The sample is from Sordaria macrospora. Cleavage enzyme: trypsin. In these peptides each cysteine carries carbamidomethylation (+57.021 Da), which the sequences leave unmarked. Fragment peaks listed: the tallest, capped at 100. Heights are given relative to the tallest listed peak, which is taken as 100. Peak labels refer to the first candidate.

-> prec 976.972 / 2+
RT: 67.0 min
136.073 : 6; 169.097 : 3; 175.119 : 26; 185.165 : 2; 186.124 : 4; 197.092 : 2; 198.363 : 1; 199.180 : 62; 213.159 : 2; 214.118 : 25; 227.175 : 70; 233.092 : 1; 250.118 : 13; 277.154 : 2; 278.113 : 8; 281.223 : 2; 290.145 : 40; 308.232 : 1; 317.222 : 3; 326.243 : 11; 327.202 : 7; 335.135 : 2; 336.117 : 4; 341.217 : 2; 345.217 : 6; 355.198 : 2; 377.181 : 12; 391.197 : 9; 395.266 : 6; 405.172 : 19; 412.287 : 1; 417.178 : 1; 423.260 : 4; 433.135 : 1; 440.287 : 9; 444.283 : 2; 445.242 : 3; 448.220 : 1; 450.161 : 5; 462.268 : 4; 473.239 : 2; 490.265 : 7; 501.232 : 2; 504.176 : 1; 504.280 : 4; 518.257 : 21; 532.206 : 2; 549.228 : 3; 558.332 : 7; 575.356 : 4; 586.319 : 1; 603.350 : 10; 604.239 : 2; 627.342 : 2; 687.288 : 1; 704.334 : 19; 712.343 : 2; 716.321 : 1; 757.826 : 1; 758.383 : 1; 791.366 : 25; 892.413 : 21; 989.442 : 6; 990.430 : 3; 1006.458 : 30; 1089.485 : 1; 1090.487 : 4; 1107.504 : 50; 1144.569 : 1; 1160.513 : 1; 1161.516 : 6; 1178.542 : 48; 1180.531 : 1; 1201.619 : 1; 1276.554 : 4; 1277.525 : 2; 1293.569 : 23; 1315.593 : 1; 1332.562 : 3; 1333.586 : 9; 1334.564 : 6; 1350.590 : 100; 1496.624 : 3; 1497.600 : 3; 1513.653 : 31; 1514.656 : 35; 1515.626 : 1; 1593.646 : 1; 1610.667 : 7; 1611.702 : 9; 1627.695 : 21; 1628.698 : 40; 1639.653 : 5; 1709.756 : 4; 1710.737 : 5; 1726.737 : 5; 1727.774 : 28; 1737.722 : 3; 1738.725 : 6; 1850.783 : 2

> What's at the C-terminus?
Arginine [R].

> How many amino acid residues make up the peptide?
Its length is 17 residues.

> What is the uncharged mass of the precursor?
1951.929 Da, i.e. (m/z − 1.00728) × 2.

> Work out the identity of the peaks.
175.119 (y1+ +R); 290.145 (y2+ +D); 405.172 (y3+ +D); 518.257 (y4+ +L); 704.334 (y5+ +W); 791.366 (y6+ +S); 892.413 (y7+ +T); 1006.458 (y8+ +N); 1107.504 (y9+ +T); 1178.542 (y10+ +A); 1293.569 (y11+ +D); 1350.590 (y12+ +G); 1513.653 (y13+ +Y); 1627.695 (y14+ +N); 227.175 (b2+ +LI); 326.243 (b3+ +V); 440.287 (b4+ +N); 603.350 (b5+ +Y); 501.232 (y4-NH3+); 1089.485 (y9-H2O+); 1090.487 (y9-NH3+); 1161.516 (y10-NH3+); 1276.554 (y11-NH3+); 1496.624 (y13-NH3+); 1610.667 (y14-NH3+); 308.232 (b3-H2O+); 423.260 (b4-NH3+); 586.319 (b5-NH3+); 1144.569 (b11-H2O+); 199.180 (a2+); 575.356 (a5+); 185.165 (internal IV-CO); 186.124 (internal VN-CO); 213.159 (internal IV); 214.118 (internal VN); 250.118 (internal NY-CO); 278.113 (internal NY); 327.202 (internal IVN); 335.135 (internal NYG); 336.117 (internal YGD); 377.181 (internal VNY); 450.161 (internal NYGD); 490.265 (internal IVNY); 1514.656 (y13+ 13C); 1628.698 (y14+ 13C)

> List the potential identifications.
1. LIVNYGDATNTSWLDDR (99%)

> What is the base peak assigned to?
m/z 1350.590 is labelled y12+, which refers to the last 12 residues (GDATNTSWLDDR), charge 1+.